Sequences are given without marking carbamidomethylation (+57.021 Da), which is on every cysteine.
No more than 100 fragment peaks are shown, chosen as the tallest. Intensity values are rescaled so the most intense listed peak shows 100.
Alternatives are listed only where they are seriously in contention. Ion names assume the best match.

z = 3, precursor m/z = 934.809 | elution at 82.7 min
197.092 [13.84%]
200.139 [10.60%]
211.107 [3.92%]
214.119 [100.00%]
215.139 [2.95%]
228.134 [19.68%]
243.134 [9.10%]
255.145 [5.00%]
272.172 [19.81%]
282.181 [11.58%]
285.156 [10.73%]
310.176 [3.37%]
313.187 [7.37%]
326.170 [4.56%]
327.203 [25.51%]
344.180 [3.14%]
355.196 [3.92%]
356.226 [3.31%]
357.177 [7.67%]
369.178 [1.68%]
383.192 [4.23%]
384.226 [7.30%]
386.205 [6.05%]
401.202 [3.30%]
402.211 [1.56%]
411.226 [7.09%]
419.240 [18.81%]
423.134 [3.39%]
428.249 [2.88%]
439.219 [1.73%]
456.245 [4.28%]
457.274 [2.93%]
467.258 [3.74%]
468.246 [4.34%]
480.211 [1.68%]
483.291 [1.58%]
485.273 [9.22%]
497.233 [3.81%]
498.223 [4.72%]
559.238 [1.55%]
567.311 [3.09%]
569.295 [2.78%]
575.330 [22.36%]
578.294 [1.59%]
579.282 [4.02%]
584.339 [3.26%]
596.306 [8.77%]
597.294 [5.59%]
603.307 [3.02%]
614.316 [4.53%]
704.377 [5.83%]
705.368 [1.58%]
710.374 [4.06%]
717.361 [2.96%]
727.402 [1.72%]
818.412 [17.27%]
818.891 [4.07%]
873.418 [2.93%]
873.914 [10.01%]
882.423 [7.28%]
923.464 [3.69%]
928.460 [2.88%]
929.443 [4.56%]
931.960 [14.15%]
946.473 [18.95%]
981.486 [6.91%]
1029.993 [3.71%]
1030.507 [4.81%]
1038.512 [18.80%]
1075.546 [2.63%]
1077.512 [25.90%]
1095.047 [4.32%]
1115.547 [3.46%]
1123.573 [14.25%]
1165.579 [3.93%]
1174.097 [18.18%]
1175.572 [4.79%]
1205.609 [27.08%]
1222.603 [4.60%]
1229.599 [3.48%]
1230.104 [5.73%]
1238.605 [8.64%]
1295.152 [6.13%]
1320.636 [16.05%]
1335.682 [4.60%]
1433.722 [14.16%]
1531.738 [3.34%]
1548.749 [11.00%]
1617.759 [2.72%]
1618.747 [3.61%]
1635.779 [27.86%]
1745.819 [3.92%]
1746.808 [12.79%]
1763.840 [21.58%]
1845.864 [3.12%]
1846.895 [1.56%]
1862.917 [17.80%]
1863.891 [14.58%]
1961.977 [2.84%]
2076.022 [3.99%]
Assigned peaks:
ion	m/z
b2-NH3	197.092
internal-NL-CO	200.139
b2	214.119
internal-LE-CO	215.139
internal-NL	228.134
internal-LE	243.134
y2-NH3	255.145
y2	272.172
internal-GIN	285.156
b3-NH3	310.176
internal-NVV	313.187
b3	327.203
y6-NH3 2+	344.180
internal-NLE	357.177
internal-GINV	384.226
internal-TGIN	386.205
y7-NH3 2+	401.202
y3-NH3	402.211
y3	419.240
a4	428.249
b4-NH3	439.219
b4	456.245
y5	575.330
b6-H2O	596.306
b6-NH3	597.294
y10 2+	603.307
b6	614.316
y6	704.377
b7-NH3	710.374
y12 2+	717.361
b7	727.402
y7	818.412
y15-H2O 2+	873.418
y15-NH3 2+	873.914
y15 2+	882.423
y8-H2O	928.460
y8-NH3	929.443
y16 2+	931.960
y8	946.473
y17 2+	981.486
y18-NH3 2+	1029.993
y18 2+	1038.512
y9	1077.512
y19 2+	1095.047
y20 2+	1123.573
y21-NH3 2+	1165.579
y21 2+	1174.097
y10	1205.609
y22-H2O 2+	1229.599
y22-NH3 2+	1230.104
y22 2+	1238.605
y23 2+	1295.152
y11	1320.636
y12	1433.722
y13	1548.749
y14-H2O	1617.759
y14-NH3	1618.747
y14	1635.779
y15-H2O	1745.819
y15-NH3	1746.808
y15	1763.840
y16-NH3	1845.864
y16	1862.917
y17	1961.977
y18	2076.022
Matches:
1) VNLETGINVVQSDLDKMQNEGVFPR (0.99)
Formula: C120H196N34O41S | Matched intensity: 83% | Cleavages seen: 21 of 24 | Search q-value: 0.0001

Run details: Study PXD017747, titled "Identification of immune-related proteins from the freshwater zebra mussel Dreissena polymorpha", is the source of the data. Material from Dreissena polymorpha was analysed. Cleaved with trypsin. What were the spectra measured on? Q Exactive HF.